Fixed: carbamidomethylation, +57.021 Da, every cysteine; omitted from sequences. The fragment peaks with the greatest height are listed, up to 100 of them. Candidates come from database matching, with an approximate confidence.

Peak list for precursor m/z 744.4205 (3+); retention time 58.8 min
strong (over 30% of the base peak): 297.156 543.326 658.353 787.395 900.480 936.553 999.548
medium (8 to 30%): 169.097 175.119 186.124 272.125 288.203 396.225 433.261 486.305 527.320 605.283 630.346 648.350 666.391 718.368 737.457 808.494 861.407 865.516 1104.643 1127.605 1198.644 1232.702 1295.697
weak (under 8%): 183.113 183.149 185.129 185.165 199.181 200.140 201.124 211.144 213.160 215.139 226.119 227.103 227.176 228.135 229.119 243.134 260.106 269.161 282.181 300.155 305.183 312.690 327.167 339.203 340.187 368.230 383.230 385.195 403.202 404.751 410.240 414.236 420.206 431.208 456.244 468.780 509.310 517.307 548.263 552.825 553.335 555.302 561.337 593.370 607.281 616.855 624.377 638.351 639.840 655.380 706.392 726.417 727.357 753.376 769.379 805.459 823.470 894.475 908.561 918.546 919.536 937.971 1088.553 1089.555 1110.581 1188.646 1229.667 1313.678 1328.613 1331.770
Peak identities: 175.12 is y1+ +R, 288.20 is y2+ +I, 486.31 is y4+ +PT, 543.33 is y5+ +G, 658.35 is y6+ +D, 787.40 is y7+ +E, 900.48 is y8+ +I, 999.55 is y9+ +V, 1127.61 is y10+ +Q, 1198.64 is y11+ +A, 1295.70 is y12+ +P, 648.35 is y12++, 186.12 is b2+ +KG, 414.24 is b4+ +LD, 527.32 is b5+ +L, 624.38 is b6+ +P, 312.69 is b6++, 737.46 is b7+ +I, 808.49 is b8+ +A, 404.75 is b8++, 865.52 is b9+ +G, 433.26 is b9++, 936.55 is b10+ +A, 468.78 is b10++, 517.31 is b11++ +P, 1104.64 is b12+ +A, 552.83 is b12++, 1232.70 is b13+ +Q, 616.86 is b13++, 1331.77 is b14+ +V, 666.39 is b14++, 769.38 is y7-H2O+, 385.20 is y7-H2O++, 1110.58 is y10-NH3+, 555.30 is y10-H2O++, 639.84 is y12-NH3++, 169.10 is b2-NH3+, 282.18 is b3-NH3+, 396.23 is b4-H2O+, 509.31 is b5-H2O+, 918.55 is b10-H2O+, 908.56 is a10+, 183.15 is int. LP-CO, 185.13 is int. IA, 185.17 is int. VI-CO, 200.14 is int. QV-CO, 201.12 is int. LD-CO, 211.14 is int. LP, 213.16 is int. VI, 215.14 is int. TI, 226.12 is int. GAP, 228.14 is int. QV, 229.12 is int. LD, 243.13 is int. IE, 297.16 is int. PAQ, 339.20 is int. PIAG, 410.24 is int. PIAGA, 638.35 is int. PAQVIE, 553.34 is b12++ isotope, 919.54 is b10-H2O+ isotope
Top hit: KGLDLPIAGAPAQVIEDGPTIR
Match probability: 99%
Lower-ranked matches: n/a
Molecular formula: C99H167N27O31 | Monoisotopic mass: 2230.2321 Da | Explained intensity: 80% | Backbone bonds with an ion: 18 of 21 | Source protein: Na(+)-translocating NADH-quinone reductase subunit A (nqrA, Q7N7F4) | Protein's organism: Photorhabdus laumondii | Observed mass: 2230.240 Da | Residues whose order the peaks leave open: K1-G2, L3-D4, P19-T20
Probably mixed in: GDVLADGPSTDLGELALGQNMR (3+, m/z 743.70): 272.13 is b3+, 420.21 is y3+, 456.24 is b5+, 548.26 is y4+, 605.28 is y5+, 718.37 is y6+, 1088.55 is y10+

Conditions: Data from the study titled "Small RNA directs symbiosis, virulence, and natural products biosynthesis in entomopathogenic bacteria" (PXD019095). The sample analysed here came from Photorhabdus laumondii. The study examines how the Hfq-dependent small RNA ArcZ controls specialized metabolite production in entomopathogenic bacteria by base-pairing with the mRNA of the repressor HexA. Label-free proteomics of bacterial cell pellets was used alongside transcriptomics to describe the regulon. The peptides result from digestion with trypsin. Note that the instrument was Q Exactive.